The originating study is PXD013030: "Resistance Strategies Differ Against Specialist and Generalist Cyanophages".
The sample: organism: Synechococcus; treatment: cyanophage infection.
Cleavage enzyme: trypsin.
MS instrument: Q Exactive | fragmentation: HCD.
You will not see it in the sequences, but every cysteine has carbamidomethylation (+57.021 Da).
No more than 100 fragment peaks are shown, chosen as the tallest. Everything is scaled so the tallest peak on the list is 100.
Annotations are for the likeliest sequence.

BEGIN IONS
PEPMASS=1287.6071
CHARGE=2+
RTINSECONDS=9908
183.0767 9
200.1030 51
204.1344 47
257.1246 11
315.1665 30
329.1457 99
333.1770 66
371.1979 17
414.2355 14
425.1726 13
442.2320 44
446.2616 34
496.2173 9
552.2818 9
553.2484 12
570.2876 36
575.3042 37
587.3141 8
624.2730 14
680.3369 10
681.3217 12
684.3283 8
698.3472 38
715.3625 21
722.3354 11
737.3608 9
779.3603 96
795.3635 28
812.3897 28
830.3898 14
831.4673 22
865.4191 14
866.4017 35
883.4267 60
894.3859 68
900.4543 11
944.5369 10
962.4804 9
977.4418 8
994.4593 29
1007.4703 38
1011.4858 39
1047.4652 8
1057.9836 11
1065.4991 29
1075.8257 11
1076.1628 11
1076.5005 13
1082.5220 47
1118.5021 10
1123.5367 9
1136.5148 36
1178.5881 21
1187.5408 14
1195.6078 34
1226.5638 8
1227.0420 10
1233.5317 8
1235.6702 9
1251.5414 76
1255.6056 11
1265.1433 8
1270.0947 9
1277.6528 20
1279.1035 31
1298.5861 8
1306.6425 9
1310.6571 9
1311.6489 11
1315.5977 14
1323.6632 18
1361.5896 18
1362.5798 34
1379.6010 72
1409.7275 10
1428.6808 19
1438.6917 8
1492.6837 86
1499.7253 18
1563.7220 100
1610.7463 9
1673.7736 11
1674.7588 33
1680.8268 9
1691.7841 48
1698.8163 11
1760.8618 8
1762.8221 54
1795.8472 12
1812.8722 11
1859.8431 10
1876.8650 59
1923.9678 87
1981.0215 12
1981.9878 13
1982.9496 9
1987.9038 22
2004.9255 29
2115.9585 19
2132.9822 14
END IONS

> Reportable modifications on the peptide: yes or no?
Yes, as follows: oxidation on M18.

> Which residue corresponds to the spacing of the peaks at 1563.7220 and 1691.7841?
The spacing comes out at 128.0621. That corresponds to glutamine (Q), residue mass 128.0586.

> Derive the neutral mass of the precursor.
2573.200 Da, i.e. (m/z − 1.00728) × 2.

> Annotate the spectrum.
204.13 (y2); 333.18 (y3); 446.26 (y4); 575.30 (y5); 722.34 (y6); 779.36 (y7); 894.39 (y8); 1007.47 (y9); 1136.51 (y10); 1251.54 (y11); 1379.60 (y12); 1492.68 (y13); 1563.72 (y14); 1691.78 (y15); 1762.82 (y16); 1876.87 (y17); 2004.93 (y18); 2132.98 (y19); 1123.54 (y20++); 200.10 (b2); 329.15 (b3); 442.23 (b4); 570.29 (b5); 698.35 (b6); 812.39 (b7); 883.43 (b8); 1011.49 (b9); 1082.52 (b10); 1195.61 (b11); 1323.66 (b12); 1438.69 (b13); 1680.83 (b15); 1795.85 (b16); 315.17 (y3-H2O); 715.36 (y7-CH4SO); 830.39 (y8-CH4SO); 1118.50 (y10-H2O); 1187.54 (y11-CH4SO); 1233.53 (y11-H2O); 1315.60 (y12-CH4SO); 1361.59 (y12-H2O); 1362.58 (y12-NH3); 1428.68 (y13-CH4SO); 1499.73 (y14-CH4SO); 1673.77 (y15-H2O); 1674.76 (y15-NH3); 1698.82 (y16-CH4SO); 1812.87 (y17-CH4SO); 1859.84 (y17-NH3); 1987.90 (y18-NH3); 2115.96 (y19-NH3); 1057.98 (y19-H2O++); 183.08 (b2-NH3); 552.28 (b5-H2O); 680.34 (b6-H2O); 681.32 (b6-NH3); 795.36 (b7-NH3); 865.42 (b8-H2O); 866.40 (b8-NH3); 994.46 (b9-NH3); 1065.50 (b10-NH3); 1178.59 (b11-NH3); 1306.64 (b12-NH3); 414.24 (a4); 1255.61 (p-CH4SO++); 257.12 (internal-QQ)

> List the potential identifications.
* AQEIQQNAQALQDELDGM[Oxidation]EIEGK (0.99)

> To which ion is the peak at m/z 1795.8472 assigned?
The ion at m/z 1795.8472 is b16, corresponding to the first 16 residues (AQEIQQNAQALQDELD), charge 1+.

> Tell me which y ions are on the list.
y2, y3, y4, y5, y6, y7, y8, y9, y10, y11, y12, y13, y14, y15, y16, y17, y18, y19 and y20.